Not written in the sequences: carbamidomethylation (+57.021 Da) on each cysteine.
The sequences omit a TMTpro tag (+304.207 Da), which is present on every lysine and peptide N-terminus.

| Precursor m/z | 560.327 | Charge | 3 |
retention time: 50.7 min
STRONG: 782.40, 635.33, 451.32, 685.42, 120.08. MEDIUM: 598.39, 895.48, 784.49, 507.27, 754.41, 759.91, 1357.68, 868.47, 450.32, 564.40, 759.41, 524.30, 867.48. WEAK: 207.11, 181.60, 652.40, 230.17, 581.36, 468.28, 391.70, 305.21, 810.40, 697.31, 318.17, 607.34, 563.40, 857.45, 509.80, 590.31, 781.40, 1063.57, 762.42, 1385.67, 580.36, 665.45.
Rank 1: SDQFLVSFK - 0.99
Formula: C66[13C]14H125N13[15N]4O21
Calculated mass: 1677.9587 Da
Cleavages seen: 7 of 8
Protein match: ATP synthase F(1) complex subunit gamma, mitochondrial (Atp5f1c, Q91VR2)
Protein positions: 146-154
Protein's organism: Mus musculus
Order not shown by the fragments: S1-D2
Ion assignments: 782.40 [b4], 635.33 [b3], 451.32 [y1], 685.42 [y3], 120.08 [immonium F], 598.39 [y2], 895.48 [b5], 784.49 [y4], 507.27 [b2], 754.41 [a4], 581.36 [y2-NH3], 305.21 [whole tag], 607.34 [a3], 1063.57 [b7-H2O]

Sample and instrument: In terms of species, the sample is from Mus musculus. Conditions of this sample: multiplex: pooled TMTpro-16plex channels of mixed experimental conditions. Enzyme used for proteolysis: trypsin. The mass spectrometer used was Orbitrap Eclipse, with HCD as the fragmentation method.